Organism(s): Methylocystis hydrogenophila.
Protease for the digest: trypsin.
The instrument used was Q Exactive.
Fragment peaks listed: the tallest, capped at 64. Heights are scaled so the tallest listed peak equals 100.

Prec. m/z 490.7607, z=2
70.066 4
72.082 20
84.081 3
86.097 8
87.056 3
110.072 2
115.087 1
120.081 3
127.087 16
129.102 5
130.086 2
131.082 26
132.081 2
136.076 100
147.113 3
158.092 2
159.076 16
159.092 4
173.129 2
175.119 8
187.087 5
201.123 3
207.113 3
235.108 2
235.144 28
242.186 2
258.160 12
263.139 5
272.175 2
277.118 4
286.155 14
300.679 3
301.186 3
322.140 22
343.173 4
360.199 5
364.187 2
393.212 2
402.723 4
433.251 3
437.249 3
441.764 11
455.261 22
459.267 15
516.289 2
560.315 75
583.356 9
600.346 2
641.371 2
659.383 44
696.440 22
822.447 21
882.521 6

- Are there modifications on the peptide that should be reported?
  Nope.

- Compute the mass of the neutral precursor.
  979.507 Da = 2 × (m/z − 1.00728).

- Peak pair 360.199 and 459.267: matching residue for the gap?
  Gap of 99.068 observed, consistent with residue mass 99.068 for valine (V).

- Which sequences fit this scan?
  {"SAYVTVNAR": "firm"}

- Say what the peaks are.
  72.082 [immonium V], 87.056 [immonium N], 131.082 [a2], 136.076 [immonium Y], 158.092 [y1-NH3], 159.076 [b2], 173.129 [internal VT-CO], 175.119 [y1], 201.123 [internal VT], 207.113 [internal AY-CO], 235.108 [internal AY], 235.144 [internal YV-CO], 263.139 [internal YV], 322.140 [b3], 343.173 [y3-NH3], 360.199 [y3], 364.187 [internal YVT], 402.723 [y7-H2O²⁺], 459.267 [y4], 560.315 [y5], 641.371 [y6-H2O], 659.383 [y6], 822.447 [y7]
Another precursor seems to contribute: VWIKPGPGK, charge 2, m/z 491.30; its peaks: 147.113 [y1], 286.155 [b2], 301.186 [y3], 455.261 [y5], 583.356 [y6], 696.440 [y7], 882.521 [y8]